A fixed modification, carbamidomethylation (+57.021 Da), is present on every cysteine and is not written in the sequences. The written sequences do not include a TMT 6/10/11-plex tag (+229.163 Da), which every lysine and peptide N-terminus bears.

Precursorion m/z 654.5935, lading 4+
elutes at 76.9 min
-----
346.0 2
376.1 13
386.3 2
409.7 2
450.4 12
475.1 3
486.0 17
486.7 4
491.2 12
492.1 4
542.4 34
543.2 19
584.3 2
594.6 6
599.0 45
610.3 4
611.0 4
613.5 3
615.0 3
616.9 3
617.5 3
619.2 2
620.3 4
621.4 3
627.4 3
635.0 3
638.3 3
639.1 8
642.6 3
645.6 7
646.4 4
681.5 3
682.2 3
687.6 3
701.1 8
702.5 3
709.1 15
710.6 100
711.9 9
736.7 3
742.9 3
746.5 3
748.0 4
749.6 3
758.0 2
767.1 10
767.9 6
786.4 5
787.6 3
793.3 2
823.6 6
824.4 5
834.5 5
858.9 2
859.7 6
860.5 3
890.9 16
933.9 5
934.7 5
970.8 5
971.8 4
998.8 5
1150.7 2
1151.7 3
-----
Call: SLQDIIAILGM[Oxidation]DELSEEDK with a sodium ion in place of a proton (+21.982 Da) (unlocalised) (90%)
Organism: Homo sapiens
Ions assigned:
y1: 376.1
y2: 491.2
y3: 620.3
y10++: 710.6
y11++: 767.1
y13++: 858.9
b5: 786.4
b6++: 450.4
b7++: 486.0
b8++: 542.4
b9++: 599.0
b14++: 890.9
y2 M+1: 492.1

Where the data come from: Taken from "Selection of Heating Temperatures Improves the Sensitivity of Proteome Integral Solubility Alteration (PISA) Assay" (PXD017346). Species sampled: Homo sapiens. Sample details: material: cell line lysate. The protease used was trypsin. The instrument in this experiment was Orbitrap Fusion; ions were fragmented by CID. Expect fragment mass errors of up to 0.5 m/z.